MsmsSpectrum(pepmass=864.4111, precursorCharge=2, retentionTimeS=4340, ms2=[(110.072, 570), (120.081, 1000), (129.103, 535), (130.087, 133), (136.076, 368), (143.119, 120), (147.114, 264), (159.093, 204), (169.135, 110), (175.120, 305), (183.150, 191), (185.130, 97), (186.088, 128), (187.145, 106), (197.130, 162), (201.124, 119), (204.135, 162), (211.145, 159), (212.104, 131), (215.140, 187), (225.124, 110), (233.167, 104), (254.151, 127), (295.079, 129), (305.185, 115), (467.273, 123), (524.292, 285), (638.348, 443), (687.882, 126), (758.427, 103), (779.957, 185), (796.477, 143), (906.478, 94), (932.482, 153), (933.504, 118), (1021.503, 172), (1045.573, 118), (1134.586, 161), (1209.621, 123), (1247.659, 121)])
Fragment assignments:
m/z 175.120: y(1) +R
m/z 906.478: y(8)
m/z 1021.503: y(9) +D
m/z 1134.586: y(10) +I
m/z 1247.659: y(11) +L
m/z 295.079: b(2) +M(+15.99)M(+15.99)
m/z 120.081: F immonium
m/z 159.093: W immonium
Interpretation: M(+15.99)M(+15.99)WLIDELGVEGFR (0.90)
Calculated mass: 1726.8059 Da
Mass error: +1.0 ppm
Intensity explained: 27%
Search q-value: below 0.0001
Observed mass: 1726.808 Da

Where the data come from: The protein sample was treated with trypsin for digestion. Spectra were acquired by HCD fragmentation.